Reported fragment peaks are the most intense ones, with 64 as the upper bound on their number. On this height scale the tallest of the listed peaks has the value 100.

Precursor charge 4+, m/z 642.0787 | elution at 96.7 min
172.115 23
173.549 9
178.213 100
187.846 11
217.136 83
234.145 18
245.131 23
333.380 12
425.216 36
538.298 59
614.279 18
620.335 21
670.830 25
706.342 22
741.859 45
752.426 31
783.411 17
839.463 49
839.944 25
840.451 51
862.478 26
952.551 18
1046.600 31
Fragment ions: y3 (425.216), y4 (538.298), y6 (752.426), y7 (839.463), y8 (952.551), b11^2+ (614.279), b12^2+ (670.830), b13^2+ (706.342), b14^2+ (741.859), int ML-CO (217.136), int ML (245.131)
Top candidate: HSNNK(gg)AMTTGAIAAMLSTILYSR
Estimated confidence: 90%
Chemical formula: C108H181N33O35S2
Calculated mass: 2564.2839 Da
Precursor error: +0.7 ppm
Bond coverage: 9 of 22
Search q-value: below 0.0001
Organism: Homo sapiens
Order not shown by the fragments: H1-A11, T18-I19, Y21-R23

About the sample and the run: Source species: Homo sapiens. The sample: strain: HEK293T; material: cells; genotype: mysterin RING finger mutant (H4014N) overexpression; extract: K-ε-GG ubiquitin remnant peptide enrichment. Enzymatic digestion was performed using trypsin. The peptide ions were fragmented by HCD; the mass spectrometer was Orbitrap Fusion Lumos.